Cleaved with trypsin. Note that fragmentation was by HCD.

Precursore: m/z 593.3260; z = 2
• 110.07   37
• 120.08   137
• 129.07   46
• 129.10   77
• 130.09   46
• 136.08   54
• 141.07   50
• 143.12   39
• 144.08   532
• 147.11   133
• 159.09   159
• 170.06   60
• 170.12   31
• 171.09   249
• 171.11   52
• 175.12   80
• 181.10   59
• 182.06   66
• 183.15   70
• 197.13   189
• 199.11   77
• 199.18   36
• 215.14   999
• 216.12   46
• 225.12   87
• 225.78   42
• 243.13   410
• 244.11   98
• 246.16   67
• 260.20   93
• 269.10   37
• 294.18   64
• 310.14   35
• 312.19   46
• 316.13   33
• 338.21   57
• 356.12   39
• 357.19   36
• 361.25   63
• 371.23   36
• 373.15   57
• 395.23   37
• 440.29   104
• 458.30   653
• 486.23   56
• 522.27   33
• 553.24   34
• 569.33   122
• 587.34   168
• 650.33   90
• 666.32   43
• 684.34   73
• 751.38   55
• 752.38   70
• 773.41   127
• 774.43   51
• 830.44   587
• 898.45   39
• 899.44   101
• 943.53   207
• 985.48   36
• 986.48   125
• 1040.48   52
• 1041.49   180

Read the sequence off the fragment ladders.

For precursor m/z 593.3260 and charge 2+: neutral mass 1184.637 Da.

y ladder as read from the C-terminus, with water plus a proton (19.018) as the base:
y1 147.11: +128.09 = K
y2 260.20: +113.09 = L/I
y3 361.25: +101.05 = T
y4 458.30: +97.05 = P
y5 587.34: +129.04 = E
y6 773.41: +186.07 = W
y7 830.44: +57.03 = G
y8 943.53: +113.09 = L/I
Beyond the last y ion, up to the whole peptide (MH+): 242.11 = a gap that may be E + L/I, or N + Q (this step gives no order)

Together the steps give [gap 242.11]LGWEPTLK, with each open stretch written as its mass. Mass does not tell L from I, so L stands for either.

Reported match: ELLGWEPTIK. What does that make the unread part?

EL weighs 242.127, for the gap of 242.11.
The whole peptide comes to 1184.644 Da, against 1184.637 measured.

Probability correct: 0.99
Fragment assignments: y1 at 147.11 | y2 at 260.20 | y3 at 361.25 | y4 at 458.30 | y5 at 587.34 | y6 at 773.41 | y7 at 830.44 | y8 at 943.53 | b2 at 243.13 | y1-H2O at 129.10 | y1-NH3 at 130.09 | y4-H2O at 440.29 | y5-H2O at 569.33 | b2-H2O at 225.12 | b3-H2O at 338.21 | b4-H2O at 395.23 | a2 at 215.14 | internal LG-CO at 143.12 | internal LG at 171.11 | internal PT-H2O at 181.10 | internal PT at 199.11 | internal GW at 244.11 | internal PTI-H2O at 294.18 | internal PTI at 312.19 | internal WE at 316.13 | internal LGW at 357.19 | internal GWE at 373.15 | internal LGWE at 486.23 | imm W at 159.09